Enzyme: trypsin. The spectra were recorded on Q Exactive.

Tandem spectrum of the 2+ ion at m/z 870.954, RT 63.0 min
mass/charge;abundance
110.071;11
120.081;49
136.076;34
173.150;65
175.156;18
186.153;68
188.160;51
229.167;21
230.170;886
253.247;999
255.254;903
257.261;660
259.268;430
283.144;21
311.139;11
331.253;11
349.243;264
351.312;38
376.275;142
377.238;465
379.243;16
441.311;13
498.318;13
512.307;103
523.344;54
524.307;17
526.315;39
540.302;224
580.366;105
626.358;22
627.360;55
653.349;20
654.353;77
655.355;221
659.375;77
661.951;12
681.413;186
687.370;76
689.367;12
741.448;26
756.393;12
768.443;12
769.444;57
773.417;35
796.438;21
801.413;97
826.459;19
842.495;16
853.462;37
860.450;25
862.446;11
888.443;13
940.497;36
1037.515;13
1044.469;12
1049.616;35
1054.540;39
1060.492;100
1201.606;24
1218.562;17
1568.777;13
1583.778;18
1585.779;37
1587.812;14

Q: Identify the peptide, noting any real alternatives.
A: (+229.16)-FYFNSGDTGFK(+229.16) - 0.99

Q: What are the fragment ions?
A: 120.081 -> imm F, 136.076 -> imm Y, 230.170 -> intact tag, 349.243 -> a1, 376.275 -> y1, 377.238 -> b1, 512.307 -> a2, 523.344 -> y2, 540.302 -> b2, 580.366 -> y3, 659.375 -> a3, 681.413 -> y4, 687.370 -> b3, 773.417 -> a4, 796.438 -> y5, 801.413 -> b4, 853.462 -> y6, 860.450 -> a5, 862.446 -> prec-NH3^2, 888.443 -> b5, 940.497 -> y7, 1037.515 -> y8-NH3, 1054.540 -> y8, 1060.492 -> b7, 1201.606 -> y9, 1218.562 -> b9